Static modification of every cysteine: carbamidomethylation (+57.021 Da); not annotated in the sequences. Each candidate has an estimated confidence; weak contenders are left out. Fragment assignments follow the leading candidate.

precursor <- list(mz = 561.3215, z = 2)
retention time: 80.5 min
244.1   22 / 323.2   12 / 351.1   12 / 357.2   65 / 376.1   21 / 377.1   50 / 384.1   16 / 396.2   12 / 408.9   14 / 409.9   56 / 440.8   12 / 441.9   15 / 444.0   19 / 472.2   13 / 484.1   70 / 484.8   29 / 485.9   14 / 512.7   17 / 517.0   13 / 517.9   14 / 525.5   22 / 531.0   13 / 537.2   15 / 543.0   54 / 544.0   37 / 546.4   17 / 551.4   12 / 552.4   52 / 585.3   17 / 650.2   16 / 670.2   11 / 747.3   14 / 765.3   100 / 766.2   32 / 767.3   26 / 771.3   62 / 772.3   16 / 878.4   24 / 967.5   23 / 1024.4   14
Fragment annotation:
244.1: y2 +PK
357.2: y3 +I
472.2: y4 +D
585.3: y5 +I
771.3: y6 +W
967.5: y8 +PV
484.1: y8 2+
1024.4: y9 +G
512.7: y9 2+
351.1: b4
537.2: b5 +W
650.2: b6 +I
765.3: b7 +D
878.4: b8 +I
747.3: b7-H2O
323.2: a4
552.4: precursor-H2O 2+
766.2: b7 iso1
772.3: y6 iso1
Suggested sequence: PGPVWIDIPK [99%]
Chemical formula: C55H84N12O13
Precursor error: +0.3 ppm
Share of listed intensity explained: 56%
Backbone bonds with an ion: 7 of 9
Neutral mass: 1120.628 Da

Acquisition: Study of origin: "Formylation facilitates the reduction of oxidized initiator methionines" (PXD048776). Sampled organism(s): Escherichia coli. Experimental condition: method: C18 nanoLC, Orbitrap Fusion Lumos, positive mode, DDA CID. Protease used: trypsin. The data were collected using CID fragmentation. The fragment scans are low resolution (about ±0.5 m/z).